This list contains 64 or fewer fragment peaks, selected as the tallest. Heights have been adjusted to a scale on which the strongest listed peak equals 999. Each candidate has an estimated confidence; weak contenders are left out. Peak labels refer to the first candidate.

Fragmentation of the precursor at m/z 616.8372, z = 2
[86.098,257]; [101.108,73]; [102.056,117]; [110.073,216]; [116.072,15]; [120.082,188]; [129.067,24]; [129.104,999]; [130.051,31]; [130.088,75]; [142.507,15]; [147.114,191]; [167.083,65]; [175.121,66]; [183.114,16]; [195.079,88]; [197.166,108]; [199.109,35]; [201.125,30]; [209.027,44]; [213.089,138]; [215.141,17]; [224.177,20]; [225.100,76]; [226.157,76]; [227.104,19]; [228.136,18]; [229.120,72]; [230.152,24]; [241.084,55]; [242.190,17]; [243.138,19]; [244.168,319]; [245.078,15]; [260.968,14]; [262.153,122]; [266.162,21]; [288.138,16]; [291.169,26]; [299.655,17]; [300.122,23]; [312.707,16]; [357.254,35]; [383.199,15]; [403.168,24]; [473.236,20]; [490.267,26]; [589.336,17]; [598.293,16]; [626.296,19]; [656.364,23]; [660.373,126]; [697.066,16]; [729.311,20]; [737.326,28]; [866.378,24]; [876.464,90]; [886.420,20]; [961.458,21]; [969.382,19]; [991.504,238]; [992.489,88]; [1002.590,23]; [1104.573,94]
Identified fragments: none
Leading candidate: no peptide assigned
Neutral mass: 1231.660 Da

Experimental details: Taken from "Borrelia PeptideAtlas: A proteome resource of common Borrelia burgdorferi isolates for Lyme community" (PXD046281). organism=Borreliella burgdorferi. The sample: strain: B31; time: stationary phase; method: Q Exactive.